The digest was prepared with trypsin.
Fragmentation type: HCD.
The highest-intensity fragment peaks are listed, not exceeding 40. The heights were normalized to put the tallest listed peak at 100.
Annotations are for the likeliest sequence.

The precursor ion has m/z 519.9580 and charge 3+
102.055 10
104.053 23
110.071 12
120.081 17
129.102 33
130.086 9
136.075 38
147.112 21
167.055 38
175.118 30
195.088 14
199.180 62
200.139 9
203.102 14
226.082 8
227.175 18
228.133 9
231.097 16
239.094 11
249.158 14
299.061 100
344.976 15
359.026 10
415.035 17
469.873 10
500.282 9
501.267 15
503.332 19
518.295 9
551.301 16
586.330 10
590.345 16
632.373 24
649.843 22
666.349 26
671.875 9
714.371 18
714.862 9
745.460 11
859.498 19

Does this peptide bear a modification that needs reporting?
No modifications to list.

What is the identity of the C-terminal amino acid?
It is arginine (R).

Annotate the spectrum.
y(1) +R (175.118); y(4) +TVK (503.332); y(5) +E (632.373); y(6) +L (745.460); y(7) +N (859.498); y(9) 2+ +NQ (551.301); y(11) 2+ +TE (666.349); b(2) +LL (227.175); y(12)-NH3 2+ (714.371); a(2) (199.180); Imm-E (102.055)

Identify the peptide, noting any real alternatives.
LLTENQNLETVKR
P(correct): 0.99
Lower-ranked matches: none

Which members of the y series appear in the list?
y1, y4, y5, y6, y7, y9 and y11.